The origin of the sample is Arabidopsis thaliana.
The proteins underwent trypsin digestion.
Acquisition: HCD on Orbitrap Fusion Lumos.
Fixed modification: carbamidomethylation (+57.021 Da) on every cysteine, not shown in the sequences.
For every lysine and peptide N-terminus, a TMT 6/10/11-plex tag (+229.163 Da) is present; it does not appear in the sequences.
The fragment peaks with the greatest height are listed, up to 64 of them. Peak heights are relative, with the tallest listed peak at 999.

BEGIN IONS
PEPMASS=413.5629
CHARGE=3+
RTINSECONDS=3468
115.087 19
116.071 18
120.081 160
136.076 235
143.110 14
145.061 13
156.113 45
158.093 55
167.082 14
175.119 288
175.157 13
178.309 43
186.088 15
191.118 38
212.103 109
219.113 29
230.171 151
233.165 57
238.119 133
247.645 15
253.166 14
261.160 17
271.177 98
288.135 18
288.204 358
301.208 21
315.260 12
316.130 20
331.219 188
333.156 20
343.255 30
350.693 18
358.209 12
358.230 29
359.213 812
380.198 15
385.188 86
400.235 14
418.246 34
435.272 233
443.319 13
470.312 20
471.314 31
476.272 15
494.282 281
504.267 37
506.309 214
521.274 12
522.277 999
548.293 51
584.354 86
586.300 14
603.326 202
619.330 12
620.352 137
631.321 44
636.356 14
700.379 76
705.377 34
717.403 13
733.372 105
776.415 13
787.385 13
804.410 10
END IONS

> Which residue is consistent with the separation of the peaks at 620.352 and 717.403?
The interval measures 97.051 and matches proline (P), residue mass 97.053.

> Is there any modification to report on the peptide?
No reportable modification.

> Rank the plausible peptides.
EYPNAFIR
Certainty: near certain, 99%

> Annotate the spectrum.
immonium F = 120.081, immonium Y = 136.076, y1-NH3 = 158.093, y1 = 175.119, internal-NA = 186.088, internal-AF-CO = 191.118, internal-PN = 212.103, internal-AF = 219.113, intact tag = 230.171, internal-FI-CO = 233.165, internal-FI = 261.160, y2-NH3 = 271.177, y2 = 288.204, a1 = 331.219, internal-NAF = 333.156, y6-NH3++ = 350.693, b1 = 359.213, y3-NH3 = 418.246, y3 = 435.272, a2 = 494.282, b2-H2O = 504.267, y4 = 506.309, b2 = 522.277, y5-NH3 = 603.326, b3 = 619.330, y5 = 620.352, y6-NH3 = 700.379, a4 = 705.377, y6 = 717.403, b4 = 733.372, a5 = 776.415, b5-NH3 = 787.385, b5 = 804.410

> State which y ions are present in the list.
y1, y2, y3, y4, y5 and y6.

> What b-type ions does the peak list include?
b1, b2, b3, b4 and b5.

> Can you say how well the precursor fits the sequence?
The theoretical value, m/z 413.5625, yields a relative error of +0.9 ppm.